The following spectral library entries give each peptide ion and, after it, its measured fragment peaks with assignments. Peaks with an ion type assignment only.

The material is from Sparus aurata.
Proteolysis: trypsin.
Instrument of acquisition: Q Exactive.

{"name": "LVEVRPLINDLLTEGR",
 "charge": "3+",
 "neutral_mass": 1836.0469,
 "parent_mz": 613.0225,
 "mz_values": [158.092,175.118,183.148,185.164,187.143,197.128,201.122,211.143,213.159,215.113,215.138,229.117,230.076,232.139,342.200,343.160,361.181,385.218,462.229,575.312,597.370,688.396,698.898,748.430,779.508,803.423,803.946,804.443,807.504,812.951,862.486,917.464,920.588,1149.658,1240.685,1262.743],
 "intensity_values": [6,10,5,79,17,6,10,5,24,4,8,7,4,22,5,4,8,6,37,40,4,20,4,26,4,10,13,22,10,100,26,12,6,22,10,4],
 "assignment": ["y1-NH3","y1","PL-CO internal","a2","LT-CO internal","LT-H2O internal","VE-CO internal","PL internal","b2","y2-NH3","LT internal","VE internal","ND internal","y2","b3","IND internal","y3","EVR internal","y4","y5","b5","y6","y12++","y13++","a7","y7","y14-H2O++","y14-NH3++","b7","y14++","y15++","y8","b8","b10","y11","b11"]}
Est. probability: 99%

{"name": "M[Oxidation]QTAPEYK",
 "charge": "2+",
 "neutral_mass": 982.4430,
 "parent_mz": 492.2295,
 "mz_values": [70.066,74.061,84.045,84.081,101.071,102.055,129.102,130.086,136.076,147.112,212.103,259.074,276.099,310.175,359.137,460.227,536.271,708.354],
 "intensity_values": [57,77,72,81,37,45,82,44,16,100,20,24,22,59,18,25,80,25],
 "assignment": ["immonium P","immonium T","immonium E-H2O","immonium K-NH3","immonium Q","immonium E","y1-H2O","y1-NH3","immonium Y","y1","b2-CH4SO","b2-NH3","b2","y2","b3-H2O","prec-CH4SO++","y4","y6"]}
Est. probability: 98%

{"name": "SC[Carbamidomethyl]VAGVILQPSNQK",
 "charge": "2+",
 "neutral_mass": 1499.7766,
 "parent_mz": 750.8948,
 "mz_values": [129.065,129.101,130.085,147.112,171.112,220.073,228.132,242.148,243.108,248.068,258.142,341.215,347.136,389.211,400.160,418.172,427.190,457.182,475.194,573.295,574.259,683.340,684.325,687.344,701.352,814.431,927.518,1026.585,1083.606,1154.641,1253.711],
 "intensity_values": [5,42,8,14,4,10,11,4,6,56,6,6,28,5,4,8,10,7,6,100,9,5,12,5,8,18,28,5,19,14,7],
 "assignment": ["AG internal","y1-H2O","y1-NH3","y1","VA internal","a2","VAG internal","LQ internal","NQ internal","b2","y2-NH3","AGVI internal","b3","y3","b4-H2O","b4","QPSN internal","b5-H2O","b5","y5","b6","y6-H2O","y6-NH3","b7","y6","y7","y8","y9","y10","y11","y12"]}
Est. probability: 99%

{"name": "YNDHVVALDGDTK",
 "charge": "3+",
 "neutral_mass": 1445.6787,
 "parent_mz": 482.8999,
 "mz_values": [110.071,129.102,130.086,136.075,147.112,173.091,230.148,248.159,367.134,420.206,502.201,530.196,535.232,629.263,648.315,719.354,728.330,799.366,818.417],
 "intensity_values": [46,52,18,100,31,19,9,39,8,20,10,16,29,16,15,17,12,10,13],
 "assignment": ["immonium H","y1-H2O","y1-NH3","immonium Y","y1","y3-H2O++","y2-H2O","y2","NDH internal","y4","a4","b4","y5","b5","y6","y7","b6","b7","y8"]}
Est. probability: 99%

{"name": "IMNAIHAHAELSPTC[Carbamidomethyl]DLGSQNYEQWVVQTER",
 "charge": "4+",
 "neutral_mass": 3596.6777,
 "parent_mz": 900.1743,
 "mz_values": [258.107,405.208,430.210,474.163,514.262,533.265,544.768,601.309,632.333,635.818,644.824,731.401,743.874,751.389,754.346,881.398,881.902,888.445,917.482,937.945,959.488,966.461,1009.974,1028.520,1045.539,1088.524,1131.023,1131.515,1174.577,1201.613,1270.631,1288.641,1337.646,1341.105,1451.678,1874.875],
 "intensity_values": [9,28,8,17,8,41,8,14,100,17,20,71,8,12,14,26,31,15,67,11,10,15,15,14,45,16,9,15,36,19,24,28,16,18,16,8],
 "assignment": ["EQ internal","y3","b4","PTC[Carbamidomethyl]D internal","y8-H2O++","y4","b10++","b11++","y5","b12-H2O++","b12++","y6","b14++","b7","b21+++","b16++","b16++ iso1","b8","y7","b17++","b9","b18++","b19++","y8-NH3","y8","b10","b21++","b21++ iso1","y9","b11","b12-H2O","b12","y10","b24++","y11","b17"]}
Est. probability: 99%